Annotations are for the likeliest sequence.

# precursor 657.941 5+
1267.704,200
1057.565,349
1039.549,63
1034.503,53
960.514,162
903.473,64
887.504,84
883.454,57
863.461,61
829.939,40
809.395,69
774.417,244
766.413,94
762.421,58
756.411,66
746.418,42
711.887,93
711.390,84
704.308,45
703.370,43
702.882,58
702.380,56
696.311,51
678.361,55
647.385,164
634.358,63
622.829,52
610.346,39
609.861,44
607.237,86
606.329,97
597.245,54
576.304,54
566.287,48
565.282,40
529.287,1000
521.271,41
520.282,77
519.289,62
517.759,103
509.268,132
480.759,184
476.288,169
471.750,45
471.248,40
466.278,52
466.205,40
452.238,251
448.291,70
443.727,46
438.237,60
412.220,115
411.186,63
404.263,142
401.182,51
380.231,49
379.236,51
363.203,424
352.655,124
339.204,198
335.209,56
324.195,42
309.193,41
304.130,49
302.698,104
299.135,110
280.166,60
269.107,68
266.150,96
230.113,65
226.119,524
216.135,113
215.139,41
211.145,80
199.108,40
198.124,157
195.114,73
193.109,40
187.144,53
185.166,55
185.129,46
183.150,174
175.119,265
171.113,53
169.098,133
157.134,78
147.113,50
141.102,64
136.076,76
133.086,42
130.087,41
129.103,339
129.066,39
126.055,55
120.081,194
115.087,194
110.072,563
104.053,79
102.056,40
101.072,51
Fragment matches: 175.119 y1 | 404.263 y3 | 519.289 y4 | 647.385 y5 | 324.195 y5^2+ | 762.421 y6 | 863.461 y7 | 960.514 y8 | 480.759 y8^2+ | 1057.565 y9 | 529.287 y9^2+ | 1267.704 y11 | 634.358 y11^2+ | 230.113 b2 | 704.308 b6 | 471.750 y8-H2O^2+ | 1039.549 y9-H2O | 520.282 y9-H2O^2+ | 299.135 b3-H3PO4 | 412.220 b4-H3PO4 | 509.268 b5-H3PO4 | 606.329 b6-H3PO4 | 703.370 b7-H3PO4 | 774.417 b8-H3PO4 | 887.504 b9-H3PO4 | 141.102 int PA-CO | 157.134 int AL-CO | 169.098 int PA | 171.113 int VA | 183.150 int LP-CO | 185.129 int AL | 195.114 int PP | 198.124 int PQ-CO | 199.108 int PT | 211.145 int LP | 226.119 int PQ | 266.150 int PPA | 269.107 int HM | 339.204 int LPQ | 363.203 int PPPA | 379.236 int PPAL | 411.186 int PPTD | 466.205 int AEQH | 476.288 int PPPAL | 101.072 Imm-Q | 102.056 Imm-E | 104.053 Imm-M | 110.072 Imm-H
Peptide call: TQS[Phospho]LPPPALPQLVAEQHMPIPPTDKDTKR, 0.70; T[Phospho]QSLPPPALPQLVAEQHMPIPPTDKDTKR, 0.30
Source protein: Nucleolar essential protein 1 (NCU02428, V5IKE3) | Position in protein: 19-47

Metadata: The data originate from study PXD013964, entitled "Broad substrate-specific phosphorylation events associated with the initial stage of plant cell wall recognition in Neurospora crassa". Taxon: Neurospora crassa. The sample: strain: FGSC 2489; genotype: wild type; medium: Vogel's salts, pre-grown on 2% sucrose; treatment: D-galacturonic acid + L-rhamnose; dose: 1 mM each; time: 2 minute; extract: IMAC phosphopeptide enrichment. The digesting enzyme was trypsin. Instrument for these spectra: Q Exactive.